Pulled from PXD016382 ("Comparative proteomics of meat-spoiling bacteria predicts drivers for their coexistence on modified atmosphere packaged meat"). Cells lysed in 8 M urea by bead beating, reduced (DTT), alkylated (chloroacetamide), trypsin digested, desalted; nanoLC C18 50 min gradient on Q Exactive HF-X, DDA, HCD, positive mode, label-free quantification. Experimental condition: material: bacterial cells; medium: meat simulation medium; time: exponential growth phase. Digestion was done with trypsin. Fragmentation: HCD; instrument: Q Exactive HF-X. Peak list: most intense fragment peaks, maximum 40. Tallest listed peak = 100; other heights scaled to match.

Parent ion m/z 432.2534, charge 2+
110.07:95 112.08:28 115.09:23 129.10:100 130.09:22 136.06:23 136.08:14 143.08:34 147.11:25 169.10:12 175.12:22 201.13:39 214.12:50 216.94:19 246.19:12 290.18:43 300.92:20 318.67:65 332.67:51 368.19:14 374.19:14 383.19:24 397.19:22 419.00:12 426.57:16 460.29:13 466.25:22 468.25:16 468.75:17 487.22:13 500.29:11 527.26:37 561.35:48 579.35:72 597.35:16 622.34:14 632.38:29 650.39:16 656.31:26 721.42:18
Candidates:
- AAAAPHLGR 0.95
Modified residues: none
Elemental formula: C37H62N14O10
Calculated mass: 862.4773 Da
Precursor mass error: +17.3 ppm
Matched intensity: 32%
Backbone bonds with an ion: 4 of 8
Measured neutral mass: 862.492 Da
Cleavage: one end was not made by the enzyme
Order taken from the database: P5-G8
Fragment assignments: 175.12 (y1), 579.35 (y5), 290.18 (y5++), 650.39 (y6), 721.42 (y7), 143.08 (b2), 214.12 (b3), 115.09 (a2), 110.07 (immonium H)